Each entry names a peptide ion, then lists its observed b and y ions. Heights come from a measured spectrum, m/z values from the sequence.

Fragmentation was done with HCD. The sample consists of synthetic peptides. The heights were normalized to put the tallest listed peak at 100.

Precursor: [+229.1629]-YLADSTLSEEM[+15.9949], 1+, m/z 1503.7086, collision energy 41
166.053 2 y1
393.234 100 b1
506.318 54 b2
577.355 27 b3
692.382 100 b4
779.414 29 b5
880.461 18 b6
993.545 6 b7
1080.578 6 b8
1209.620 2 b9

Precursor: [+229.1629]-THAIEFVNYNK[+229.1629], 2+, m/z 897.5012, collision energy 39
331.218 67 b1
376.276 55 y1
391.224 8 b5^2+
468.277 74 b2
490.319 36 y2
539.314 100 b3
652.398 42 b4
653.382 47 y3
767.425 26 y4
781.441 41 b5
866.493 13 y5
928.509 21 b6
1027.577 10 b7
1142.604 16 y7

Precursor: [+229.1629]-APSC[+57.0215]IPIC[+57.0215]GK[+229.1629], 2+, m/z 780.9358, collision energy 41
301.207 75 b1
376.276 24 y1
398.260 5 b2
433.297 30 y2
485.292 12 b3
582.309 1 y8^2+
593.328 53 y3
645.323 54 b4
706.412 12 y4
758.407 16 b5
803.465 100 y5
855.460 3 b6
916.549 4 y6
968.544 2 b7
1076.579 2 y7
1163.611 3 y8
1260.664 9 y9

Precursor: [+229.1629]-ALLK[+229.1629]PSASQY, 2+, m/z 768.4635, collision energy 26
301.207 17 b1
310.140 3 y2
414.291 19 b2
491.347 2 b5^2+
527.375 18 b3
534.863 13 b6^2+
570.381 27 b7^2+
613.897 28 b8^2+
652.294 44 y6
677.927 100 b9^2+
884.633 47 b4
1009.552 21 y7
1068.718 2 b6
1122.636 16 y8
1139.755 3 b7
1226.787 4 b8
1235.720 16 y9

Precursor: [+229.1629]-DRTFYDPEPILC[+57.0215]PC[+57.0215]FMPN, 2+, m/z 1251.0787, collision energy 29
133.061 2 y1
230.114 35 y2
345.197 10 b1
361.154 7 y3
508.222 2 y4
675.830 2 b9^2+
732.372 4 b10^2+
765.306 15 y6
788.914 7 b11^2+
868.929 15 b12^2+
912.478 6 b5
917.456 3 b13^2+
925.336 4 y7
997.471 18 b14^2+
1027.505 100 b6
1071.005 27 b15^2+
1136.526 36 b16^2+
1248.557 3 y10
1253.600 13 b8
1463.737 7 b10
1474.653 10 y12
1576.821 6 b11
1736.852 4 b12

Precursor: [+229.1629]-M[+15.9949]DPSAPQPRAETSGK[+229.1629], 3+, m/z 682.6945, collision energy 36
376.276 3 y1
433.297 3 y2
492.233 12 b2
520.329 3 y3
537.809 3 y8^2+
621.377 6 y4
650.365 6 y10^2+
685.883 6 y11^2+
747.354 6 b5
750.419 3 y5
777.925 100 y13^2+
821.457 6 y6
835.439 6 y14^2+

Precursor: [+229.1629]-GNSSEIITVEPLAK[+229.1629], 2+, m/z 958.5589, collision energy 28
287.192 4 b1
376.276 33 y1
401.235 6 b2
447.313 19 y2
488.267 8 b3
560.397 2 y3
575.299 8 b4
657.450 100 y4
704.341 32 b5
786.492 43 y5
817.425 39 b6
885.561 14 y6
930.509 52 b7
986.608 41 y7
1031.557 20 b8
1099.692 24 y8
1130.625 22 b9
1212.776 11 y9
1259.668 51 b10
1341.819 3 y10
1428.851 3 y11
1469.805 3 b12
1540.842 4 b13

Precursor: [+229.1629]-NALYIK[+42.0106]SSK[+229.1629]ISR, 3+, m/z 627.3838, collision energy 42
175.119 64 y1
262.151 12 y2
344.213 41 b1
375.235 4 y3
415.250 69 b2
528.334 100 b3
538.835 9 y7^2+
595.377 15 y8^2+
676.909 15 y9^2+
691.398 73 b4
733.451 8 y10^2+
753.458 14 b9^2+
768.969 15 y11^2+
804.482 27 b5
819.525 7 y5
853.516 16 b11^2+
906.557 18 y6
974.587 6 b6
1076.662 25 y7
1189.747 12 y8
1352.810 12 y9

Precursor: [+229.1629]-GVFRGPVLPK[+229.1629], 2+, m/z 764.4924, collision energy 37
287.192 10 b1
376.276 21 y1
386.260 19 b2
471.790 3 b7^2+
473.328 100 y2
498.332 4 y7^2+
528.332 7 b8^2+
533.328 10 b3
571.866 3 y8^2+
576.858 4 b9^2+
586.413 13 y3
621.400 2 y9^2+
689.430 21 b4
746.451 6 b5
782.534 8 y5
839.555 15 y6
942.572 7 b7
995.656 2 y7
1055.656 15 b8
1142.725 3 y8
1152.709 1 b9

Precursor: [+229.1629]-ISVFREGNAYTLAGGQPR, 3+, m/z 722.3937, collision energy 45
175.119 100 y1
272.172 71 y2
343.254 67 b1
416.766 7 b5^2+
430.286 64 b2
457.252 7 y4
514.273 44 y5
529.355 85 b3
566.819 18 b8^2+
585.310 69 y6
602.338 31 b9^2+
676.423 51 b4
683.869 28 b10^2+
698.394 48 y7
734.393 33 b11^2+
799.442 46 y8
826.454 13 b13^2+
962.505 31 y9
1033.542 20 y10
1147.585 8 y11
1204.607 25 y12
1333.650 21 y13

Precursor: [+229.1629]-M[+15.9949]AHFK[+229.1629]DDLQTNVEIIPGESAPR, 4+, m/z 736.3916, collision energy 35
175.119 2 y1
272.172 4 y2
293.154 1 b3^2+
343.209 2 y3
357.182 24 y7^2+
377.206 1 b1
413.725 1 y8^2+
430.241 11 y4
440.565 6 b7^3+
448.243 1 b2
478.260 4 b8^3+
520.946 12 b9^3+
545.318 2 b5^2+
554.629 6 b10^3+
559.283 4 y5
585.302 2 b3
592.643 30 b11^3+
602.831 4 b6^2+
616.305 17 y6
625.666 16 b12^3+
660.345 11 b7^2+
668.680 12 b13^3+
713.358 100 y7
716.887 7 b8^2+
780.916 11 b9^2+
826.442 14 y8
831.440 4 b10^2+
888.461 19 b11^2+
937.995 8 b12^2+
939.526 11 y9
1002.517 31 b13^2+
1059.059 6 b14^2+
1068.568 10 y10
1167.637 2 y11

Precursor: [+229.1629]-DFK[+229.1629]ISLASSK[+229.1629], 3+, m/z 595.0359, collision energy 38
345.197 59 b1
376.276 29 y1
425.265 52 b3^2+
463.308 29 y2
481.807 49 b4^2+
492.266 11 b2
525.323 100 b5^2+
550.340 62 y3
581.865 62 b6^2+
617.384 49 b7^2+
621.377 69 y4
646.421 14 y8^2+
660.900 15 b8^2+
704.416 7 b9^2+
719.955 42 y9^2+
734.461 20 y5
821.493 37 y6
849.523 4 b3
934.577 11 y7
962.608 3 b4
1049.640 3 b5
1162.724 2 b6
1320.793 1 b8

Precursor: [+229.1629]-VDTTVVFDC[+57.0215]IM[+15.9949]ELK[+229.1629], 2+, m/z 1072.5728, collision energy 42
329.239 39 b1
376.276 62 y1
444.266 100 b2
489.360 36 y2
545.313 35 b3
646.361 71 b4
745.429 65 b5
844.498 43 b6
991.566 8 b7
1106.593 20 b8
1266.624 5 b9
1379.708 2 b10

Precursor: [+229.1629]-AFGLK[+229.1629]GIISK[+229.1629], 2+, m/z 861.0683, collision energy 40
301.207 100 b1
376.276 59 y1
448.276 47 b2
463.308 94 y2
488.323 7 b5^2+
505.297 74 b3
516.834 16 b6^2+
552.381 13 y6^2+
573.376 24 b7^2+
576.392 59 y3
608.923 9 y7^2+
618.381 44 b4
629.918 10 b8^2+
637.434 25 y8^2+
673.434 6 b9^2+
689.476 20 y4
710.968 42 y9^2+
746.497 88 y5
975.639 68 b5
1032.661 80 b6
1103.755 40 y6
1145.745 72 b7
1216.839 8 y7
1258.829 37 b8
1273.861 26 y8
1345.861 11 b9
1420.929 19 y9